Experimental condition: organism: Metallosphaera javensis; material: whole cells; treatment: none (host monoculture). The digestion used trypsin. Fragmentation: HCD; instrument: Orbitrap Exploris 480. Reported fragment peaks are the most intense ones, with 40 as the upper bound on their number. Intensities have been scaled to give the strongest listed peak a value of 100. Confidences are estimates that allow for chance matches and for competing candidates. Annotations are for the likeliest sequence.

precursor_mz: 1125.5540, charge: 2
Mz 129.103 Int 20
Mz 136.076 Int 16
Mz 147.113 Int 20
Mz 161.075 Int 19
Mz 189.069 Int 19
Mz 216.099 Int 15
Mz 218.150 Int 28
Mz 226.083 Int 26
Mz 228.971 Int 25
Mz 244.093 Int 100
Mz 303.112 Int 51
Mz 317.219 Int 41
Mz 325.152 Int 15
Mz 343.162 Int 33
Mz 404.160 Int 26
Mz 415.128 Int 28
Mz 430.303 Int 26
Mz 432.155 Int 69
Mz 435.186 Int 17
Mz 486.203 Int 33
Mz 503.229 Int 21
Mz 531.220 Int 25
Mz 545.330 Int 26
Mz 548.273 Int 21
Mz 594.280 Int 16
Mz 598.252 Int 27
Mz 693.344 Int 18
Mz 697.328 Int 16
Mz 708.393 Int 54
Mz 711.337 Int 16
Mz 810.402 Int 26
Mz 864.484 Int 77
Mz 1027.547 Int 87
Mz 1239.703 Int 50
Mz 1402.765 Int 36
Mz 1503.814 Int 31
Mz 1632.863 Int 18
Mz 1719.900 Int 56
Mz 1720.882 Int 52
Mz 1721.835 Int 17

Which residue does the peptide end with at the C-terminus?
It is lysine (K).

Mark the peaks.
y1 +K 147.113 | y2 +A 218.150 | y3 +V 317.219 | y4 +I 430.303 | y5 +D 545.330 | y6 +Y 708.393 | y8 +GV 864.484 | y9 +Y 1027.547 | y11 +IV 1239.703 | y12 +Y 1402.765 | y13 +T 1503.814 | y14 +E 1632.863 | y15 +S 1719.900 | b2 +GM 189.069 | b3 +N 303.112 | b4 +E 432.155 | b5 +V 531.220 | y1-H2O 129.103 | b4-NH3 415.128 | a2 161.075 | a4 404.160 | a5 503.229 | int NE-CO 216.099 | int NE-H2O 226.083 | int NE 244.093 | int NEV-H2O 325.152 | int NEV 343.162 | int GVYD 435.186 | immonium Y 136.076

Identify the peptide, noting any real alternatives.
GMNEVSETYIVYGVYDIVAK, probability 99%

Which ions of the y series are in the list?
y1, y2, y3, y4, y5, y6, y8, y9, y11, y12, y13, y14 and y15.

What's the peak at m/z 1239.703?
m/z 1239.703 is due to y11, that is, the last 11 residues (IVYGVYDIVAK), charge 1+.